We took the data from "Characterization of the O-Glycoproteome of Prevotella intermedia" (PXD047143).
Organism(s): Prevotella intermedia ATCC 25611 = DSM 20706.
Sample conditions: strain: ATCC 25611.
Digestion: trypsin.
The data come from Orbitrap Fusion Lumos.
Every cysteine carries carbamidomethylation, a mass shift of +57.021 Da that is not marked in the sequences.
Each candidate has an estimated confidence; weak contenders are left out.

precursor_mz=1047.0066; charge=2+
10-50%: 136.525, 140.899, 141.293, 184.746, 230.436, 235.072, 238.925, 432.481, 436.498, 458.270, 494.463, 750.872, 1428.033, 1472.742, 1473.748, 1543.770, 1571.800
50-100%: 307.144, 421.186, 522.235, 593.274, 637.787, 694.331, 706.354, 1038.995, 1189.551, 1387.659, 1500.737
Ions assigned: {"y2": 307.144, "y3": 421.186, "b4": 458.270, "y4": 522.235, "y5": 593.274, "b11 2+": 637.787, "b12 2+": 694.331, "y6": 706.354, "b13 2+": 750.872, "b12": 1387.659, "a13": 1472.742, "a13 M+1": 1473.748, "b13": 1500.737}
Rank 1: RSTIHNCQGYGLLATNCK
Confidence: 0.90
Mods: only the fixed ones
Elemental formula: C86H141N29O28S2
Monoisotopic mass: 2091.9942 Da
Matched intensity: 61%
Bond coverage: 7 of 17
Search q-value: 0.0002
Order not fixed by the main ion series: R1-I4, H5-G11, C17-K18